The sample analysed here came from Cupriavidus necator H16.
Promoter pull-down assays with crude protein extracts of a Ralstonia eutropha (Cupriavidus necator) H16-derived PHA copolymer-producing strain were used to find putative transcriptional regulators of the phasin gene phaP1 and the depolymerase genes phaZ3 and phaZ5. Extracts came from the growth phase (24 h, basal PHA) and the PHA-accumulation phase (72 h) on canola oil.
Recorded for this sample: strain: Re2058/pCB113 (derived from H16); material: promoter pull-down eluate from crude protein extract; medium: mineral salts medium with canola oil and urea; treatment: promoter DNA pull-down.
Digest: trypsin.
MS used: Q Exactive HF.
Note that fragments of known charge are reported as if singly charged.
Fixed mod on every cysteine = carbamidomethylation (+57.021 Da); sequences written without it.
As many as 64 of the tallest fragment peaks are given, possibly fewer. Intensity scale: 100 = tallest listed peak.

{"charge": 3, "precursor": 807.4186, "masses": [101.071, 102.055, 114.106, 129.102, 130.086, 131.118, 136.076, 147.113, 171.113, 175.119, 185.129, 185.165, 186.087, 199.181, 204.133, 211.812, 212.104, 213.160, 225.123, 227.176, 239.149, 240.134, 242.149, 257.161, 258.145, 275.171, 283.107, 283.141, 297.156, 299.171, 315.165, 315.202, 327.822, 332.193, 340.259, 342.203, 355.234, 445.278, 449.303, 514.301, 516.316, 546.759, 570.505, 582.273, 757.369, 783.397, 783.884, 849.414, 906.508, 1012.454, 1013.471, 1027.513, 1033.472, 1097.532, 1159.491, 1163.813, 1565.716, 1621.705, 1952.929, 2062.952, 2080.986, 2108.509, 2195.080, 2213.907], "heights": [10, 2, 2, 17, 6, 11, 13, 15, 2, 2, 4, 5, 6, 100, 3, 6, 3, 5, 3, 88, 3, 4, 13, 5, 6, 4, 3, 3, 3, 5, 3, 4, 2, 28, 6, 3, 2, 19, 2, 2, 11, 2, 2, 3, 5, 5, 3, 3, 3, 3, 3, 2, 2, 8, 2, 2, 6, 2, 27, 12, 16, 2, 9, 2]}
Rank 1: ILIQGNTDERGTSEYNLALGQK
How sure: very high
Elemental formula: C103H170N30O37
Theoretical neutral mass: 2419.2343 Da
Mass error: -0.1 ppm
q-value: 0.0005
Source protein: Peptidoglycan-associated lipoprotein (opcL, Q0K7W6)
Species: Cupriavidus necator
Neutral mass: 2419.234 Da
Fragment matches: 101.071 Imm-Q | 102.055 Imm-E | 129.102 y1-H2O | 130.086 y1-NH3 | 136.076 Imm-Y | 147.113 y1 | 171.113 int LG | 185.129 int LA | 186.087 int QG | 199.181 a2 | 227.176 b2 | 242.149 int IQ | 257.161 y2-H2O | 258.145 y2-NH3 | 275.171 y2 | 299.171 int IQG | 315.165 y3-NH3 | 315.202 y6 2+ | 332.193 y3 | 340.259 b3 | 355.234 int LIQ | 445.278 y4 | 516.316 y5 | 783.397 y14 2+ | 906.508 y8 | 1097.532 y20 2+ | 1952.929 y18 | 2080.986 y19